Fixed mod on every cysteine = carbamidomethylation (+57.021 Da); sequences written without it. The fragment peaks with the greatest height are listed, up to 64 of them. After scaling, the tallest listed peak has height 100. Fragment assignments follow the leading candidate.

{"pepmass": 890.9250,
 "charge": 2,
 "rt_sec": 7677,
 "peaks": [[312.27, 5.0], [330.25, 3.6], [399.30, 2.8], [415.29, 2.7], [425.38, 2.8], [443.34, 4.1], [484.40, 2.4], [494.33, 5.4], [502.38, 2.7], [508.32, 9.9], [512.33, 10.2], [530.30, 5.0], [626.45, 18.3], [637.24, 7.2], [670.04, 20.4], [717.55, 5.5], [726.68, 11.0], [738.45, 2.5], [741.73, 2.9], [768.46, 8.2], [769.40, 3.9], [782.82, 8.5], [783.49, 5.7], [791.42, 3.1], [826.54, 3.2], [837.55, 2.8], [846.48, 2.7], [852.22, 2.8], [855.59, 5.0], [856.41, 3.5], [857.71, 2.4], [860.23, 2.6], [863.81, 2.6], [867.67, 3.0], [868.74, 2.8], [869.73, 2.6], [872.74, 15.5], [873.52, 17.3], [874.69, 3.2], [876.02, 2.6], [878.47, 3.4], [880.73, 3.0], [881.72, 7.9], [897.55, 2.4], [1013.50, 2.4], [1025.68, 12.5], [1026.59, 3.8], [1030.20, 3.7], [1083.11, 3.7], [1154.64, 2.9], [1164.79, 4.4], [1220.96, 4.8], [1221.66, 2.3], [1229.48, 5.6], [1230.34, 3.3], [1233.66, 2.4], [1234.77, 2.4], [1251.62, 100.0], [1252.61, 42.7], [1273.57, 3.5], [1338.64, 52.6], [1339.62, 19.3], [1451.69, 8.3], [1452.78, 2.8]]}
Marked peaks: 508.32 is y4, 637.24 is y5, 768.46 is y6, 897.55 is y7, 1025.68 is y8, 1154.64 is y9, 1251.62 is y10, 626.45 is y10^2+, 1338.64 is y11, 670.04 is y11^2+, 1451.69 is y12, 726.68 is y12^2+, 782.82 is y13^2+, 826.54 is y14^2+, 330.25 is b3, 443.34 is b4, 530.30 is b5, 1013.50 is b9, 1273.57 is b11, 1233.66 is y10-H2O, 312.27 is b3-H2O, 425.38 is b4-H2O, 512.33 is b5-H2O, 738.45 is b7-H2O, 415.29 is a4, 502.38 is a5, 769.40 is y6 iso1, 1026.59 is y8 iso1, 1252.61 is y10 iso1, 1339.62 is y11 iso1, 1452.78 is y12 iso1
Top candidate: ESILSPEQEMESFVR (very strong, 99%)
Modifications: none | Molecular formula: C76H121N19O28S | Theoretical neutral mass: 1779.8349 Da | Explained intensity: 73% | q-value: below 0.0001 | Protein match: Testis-expressed sequence 2 protein (CGI_10025607, K1RZX4) | Species: Magallana gigas | Neutral mass: 1779.835 Da

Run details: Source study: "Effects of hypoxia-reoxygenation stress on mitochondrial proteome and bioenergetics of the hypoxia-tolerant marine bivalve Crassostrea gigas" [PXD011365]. Derived from Magallana gigas. Conditions of this sample: material: gill mitochondria; extract: phosphoprotein-enriched mitochondrial proteins. Proteolysis: trypsin. Which fragmentation method? CID. Fragments were measured at unit resolution, so match them within 0.5 m/z.